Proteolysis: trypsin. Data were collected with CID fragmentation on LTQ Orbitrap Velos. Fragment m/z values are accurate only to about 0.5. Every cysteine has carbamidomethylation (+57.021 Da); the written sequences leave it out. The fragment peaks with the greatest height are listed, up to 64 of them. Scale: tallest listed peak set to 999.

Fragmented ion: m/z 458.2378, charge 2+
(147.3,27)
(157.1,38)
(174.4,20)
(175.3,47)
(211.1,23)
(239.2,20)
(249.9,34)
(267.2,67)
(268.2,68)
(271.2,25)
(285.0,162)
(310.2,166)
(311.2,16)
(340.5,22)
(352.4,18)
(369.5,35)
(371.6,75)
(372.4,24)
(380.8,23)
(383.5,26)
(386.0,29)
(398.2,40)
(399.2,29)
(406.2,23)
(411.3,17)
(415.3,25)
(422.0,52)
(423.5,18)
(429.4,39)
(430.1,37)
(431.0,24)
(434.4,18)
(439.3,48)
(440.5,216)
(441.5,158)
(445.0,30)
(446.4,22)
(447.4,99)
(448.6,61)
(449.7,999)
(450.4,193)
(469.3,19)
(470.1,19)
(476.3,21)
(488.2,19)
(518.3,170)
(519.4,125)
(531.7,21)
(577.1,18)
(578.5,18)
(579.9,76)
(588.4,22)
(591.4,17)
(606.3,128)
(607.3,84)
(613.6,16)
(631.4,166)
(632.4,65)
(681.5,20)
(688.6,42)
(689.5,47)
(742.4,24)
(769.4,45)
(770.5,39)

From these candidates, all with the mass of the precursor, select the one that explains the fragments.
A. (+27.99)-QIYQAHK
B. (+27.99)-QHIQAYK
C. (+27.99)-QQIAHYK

(+27.99)-QQIAHYK, listed as C. The matched b and y ions number 4 for A, 7 for B and 11 for C.

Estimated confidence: probable
Peak labels: 147.3: y1, 157.1: b1, 267.2: b2-H2O, 268.2: b2-NH3, 285.0: b2, 310.2: y2, 398.2: b3, 447.4: y3, 449.7: precursor-H2O++, 469.3: b4, 518.3: y4, 606.3: b5, 631.4: y5, 632.4: y5 M+1, 742.4: y6-NH3, 769.4: b6